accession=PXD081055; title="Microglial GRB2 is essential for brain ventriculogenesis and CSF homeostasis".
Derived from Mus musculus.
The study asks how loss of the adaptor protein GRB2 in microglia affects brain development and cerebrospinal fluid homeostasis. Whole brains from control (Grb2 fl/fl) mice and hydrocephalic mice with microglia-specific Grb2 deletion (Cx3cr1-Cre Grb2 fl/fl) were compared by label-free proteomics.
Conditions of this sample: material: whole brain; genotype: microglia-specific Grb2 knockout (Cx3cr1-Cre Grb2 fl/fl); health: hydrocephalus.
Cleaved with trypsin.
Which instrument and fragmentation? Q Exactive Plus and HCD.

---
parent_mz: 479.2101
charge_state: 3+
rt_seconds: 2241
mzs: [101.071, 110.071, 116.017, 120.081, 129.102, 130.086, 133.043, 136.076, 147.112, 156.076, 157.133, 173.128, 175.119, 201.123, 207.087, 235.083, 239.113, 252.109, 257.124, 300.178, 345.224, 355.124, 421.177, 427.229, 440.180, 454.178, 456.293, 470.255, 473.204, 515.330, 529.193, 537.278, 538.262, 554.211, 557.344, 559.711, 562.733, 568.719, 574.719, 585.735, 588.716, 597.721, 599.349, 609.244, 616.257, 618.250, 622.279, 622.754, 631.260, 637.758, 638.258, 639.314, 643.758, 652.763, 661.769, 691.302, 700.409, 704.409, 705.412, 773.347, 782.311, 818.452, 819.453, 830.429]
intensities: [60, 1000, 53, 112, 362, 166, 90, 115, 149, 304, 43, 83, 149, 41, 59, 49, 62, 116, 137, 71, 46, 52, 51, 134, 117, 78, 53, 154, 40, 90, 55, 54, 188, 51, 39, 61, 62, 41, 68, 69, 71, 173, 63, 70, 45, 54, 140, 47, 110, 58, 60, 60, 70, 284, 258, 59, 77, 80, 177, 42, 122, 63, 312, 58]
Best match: ISVYYNEASSHK plus a calcium ion in place of two protons (+37.947 Da), site not determined
Assignment confidence: uncertain, 40%
Measured neutral mass: 1434.608 Da
Peak identities: [(110.071, "imm(H)"), (129.102, "y1-H2O"), (130.086, "y1-NH3"), (136.076, "imm(Y)"), (147.112, "y1"), (173.128, "a2"), (201.123, "b2"), (473.204, "p-H2O^3"), (559.711, "y9-H2O^2"), (568.719, "y9^2"), (609.244, "y10-H2O^2"), (618.250, "y10^2"), (652.763, "y11-H2O^2"), (661.769, "y11^2")]